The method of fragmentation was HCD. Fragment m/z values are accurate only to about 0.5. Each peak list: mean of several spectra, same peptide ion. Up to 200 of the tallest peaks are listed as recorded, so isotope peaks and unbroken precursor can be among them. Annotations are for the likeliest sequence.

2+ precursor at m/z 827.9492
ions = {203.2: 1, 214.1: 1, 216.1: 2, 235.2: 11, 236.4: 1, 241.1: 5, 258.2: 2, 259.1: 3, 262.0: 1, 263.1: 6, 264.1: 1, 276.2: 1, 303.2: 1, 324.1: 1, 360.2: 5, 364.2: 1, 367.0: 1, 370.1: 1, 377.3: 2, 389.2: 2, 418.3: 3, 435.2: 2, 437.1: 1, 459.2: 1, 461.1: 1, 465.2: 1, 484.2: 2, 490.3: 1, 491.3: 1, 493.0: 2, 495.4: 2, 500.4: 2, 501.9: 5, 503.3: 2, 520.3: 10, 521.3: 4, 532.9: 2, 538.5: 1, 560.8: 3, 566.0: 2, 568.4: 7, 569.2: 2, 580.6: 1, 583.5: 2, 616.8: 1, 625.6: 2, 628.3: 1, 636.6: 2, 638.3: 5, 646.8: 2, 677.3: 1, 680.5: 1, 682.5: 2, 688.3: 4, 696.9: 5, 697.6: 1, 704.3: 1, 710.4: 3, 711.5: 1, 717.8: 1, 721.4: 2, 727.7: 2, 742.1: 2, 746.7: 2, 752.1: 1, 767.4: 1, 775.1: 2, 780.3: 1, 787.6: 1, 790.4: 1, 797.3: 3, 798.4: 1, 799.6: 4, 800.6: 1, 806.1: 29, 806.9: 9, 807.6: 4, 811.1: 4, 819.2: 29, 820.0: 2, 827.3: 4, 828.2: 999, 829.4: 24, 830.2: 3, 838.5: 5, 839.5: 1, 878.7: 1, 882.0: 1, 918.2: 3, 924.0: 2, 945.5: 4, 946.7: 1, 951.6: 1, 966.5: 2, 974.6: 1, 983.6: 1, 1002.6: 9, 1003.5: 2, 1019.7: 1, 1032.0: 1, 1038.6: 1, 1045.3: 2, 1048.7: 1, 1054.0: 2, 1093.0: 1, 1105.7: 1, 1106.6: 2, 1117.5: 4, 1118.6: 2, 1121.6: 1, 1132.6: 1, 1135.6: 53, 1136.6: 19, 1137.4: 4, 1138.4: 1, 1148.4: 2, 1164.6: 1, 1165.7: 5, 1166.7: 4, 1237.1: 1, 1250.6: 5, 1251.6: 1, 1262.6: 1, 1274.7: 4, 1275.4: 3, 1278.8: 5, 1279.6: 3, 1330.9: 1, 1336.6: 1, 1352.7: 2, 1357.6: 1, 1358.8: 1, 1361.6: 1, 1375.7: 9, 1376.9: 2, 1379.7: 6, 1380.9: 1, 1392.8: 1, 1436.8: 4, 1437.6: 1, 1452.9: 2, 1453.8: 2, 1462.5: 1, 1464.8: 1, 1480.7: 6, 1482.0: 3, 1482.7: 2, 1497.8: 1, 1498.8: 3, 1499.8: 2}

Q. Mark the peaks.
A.
* 276.2 = y2
* 377.3 = y3
* 490.3 = y4
* 710.4 = y6
* 838.5 = y7
* 951.6 = y8
* 1038.6 = y9
* 1135.6 = y10
* 568.4 = y10++
* 1392.8 = y12
* 696.9 = y12++
* 263.1 = b2
* 364.2 = b3
* 520.3 = b4
* 704.3 = b6
* 945.5 = b8
* 1002.6 = b9
* 501.9 = b9++
* 1165.7 = b10
* 1278.8 = b11
* 1379.7 = b12
* 1480.7 = b13
* 258.2 = y2-H2O
* 259.1 = y2-NH3
* 360.2 = y3-NH3
* 1274.7 = y11-NH3
* 1375.7 = y12-NH3
* 503.3 = b4-NH3
* 235.2 = a2
* 974.6 = a9
* 819.2 = prec-H2O++
* 521.3 = b4 isotope
* 711.5 = y6 isotope
* 839.5 = y7 isotope
* 946.7 = b8 isotope
* 1003.5 = b9 isotope
* 1136.6 = y10 isotope
* 1166.7 = b10 isotope
* 1279.6 = b11 isotope
* 1380.9 = b12 isotope

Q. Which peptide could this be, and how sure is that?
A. YVTRPSLQGYITTR [confident, 99%]